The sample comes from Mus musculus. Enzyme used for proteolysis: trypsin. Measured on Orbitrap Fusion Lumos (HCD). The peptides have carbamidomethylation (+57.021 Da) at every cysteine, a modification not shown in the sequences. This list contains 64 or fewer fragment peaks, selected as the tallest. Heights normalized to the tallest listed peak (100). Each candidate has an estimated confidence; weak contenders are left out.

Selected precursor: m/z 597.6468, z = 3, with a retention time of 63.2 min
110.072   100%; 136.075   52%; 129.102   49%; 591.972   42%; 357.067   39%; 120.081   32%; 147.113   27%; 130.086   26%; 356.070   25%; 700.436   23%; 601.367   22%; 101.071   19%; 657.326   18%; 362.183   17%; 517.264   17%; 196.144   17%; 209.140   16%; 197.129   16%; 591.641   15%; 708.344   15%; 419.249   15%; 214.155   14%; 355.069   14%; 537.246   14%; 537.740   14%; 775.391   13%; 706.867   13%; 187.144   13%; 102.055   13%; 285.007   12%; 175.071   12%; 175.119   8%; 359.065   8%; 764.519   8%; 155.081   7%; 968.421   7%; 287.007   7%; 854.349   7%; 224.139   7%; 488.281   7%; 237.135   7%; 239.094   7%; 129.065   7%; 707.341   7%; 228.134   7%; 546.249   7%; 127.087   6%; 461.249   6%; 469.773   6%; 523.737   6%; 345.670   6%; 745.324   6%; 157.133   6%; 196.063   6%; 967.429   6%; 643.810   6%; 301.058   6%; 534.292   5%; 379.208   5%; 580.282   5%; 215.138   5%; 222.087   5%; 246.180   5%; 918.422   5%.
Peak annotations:
a1: 101.071
imm E: 102.055
imm H: 110.072
y1-18: 129.102
y1-17: 130.086
y1: 147.113
int HV-28: 209.140
a2: 214.155
b2-18: 224.139
int IN: 228.134
int HV: 237.135
y2: 246.180
b3-17: 362.183
b3: 379.208
y7^2: 419.249
b4-17: 461.249
y8^2: 469.773
y4: 488.281
y13^3: 517.264
y9^2: 534.292
b9-18^2: 537.246
b9-17^2: 537.740
b9^2: 546.249
precursor-18^3: 591.641
precursor-17^3: 591.972
y5: 601.367
b11-17^2: 643.810
y11^2: 657.326
y6: 700.436
y12^2: 706.867
y13^2: 775.391
First choice: QLHVMDETHVINQVK
Estimated probability: 99%
Mods: none
Mass error: +2.3 ppm
Intensity explained: 59%
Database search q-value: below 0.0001
Source protein: Actin-related protein 6 (Actr6, Q9D864)
Protein positions: 192-206
Organism: Mus musculus
Neutral mass: 1789.919 Da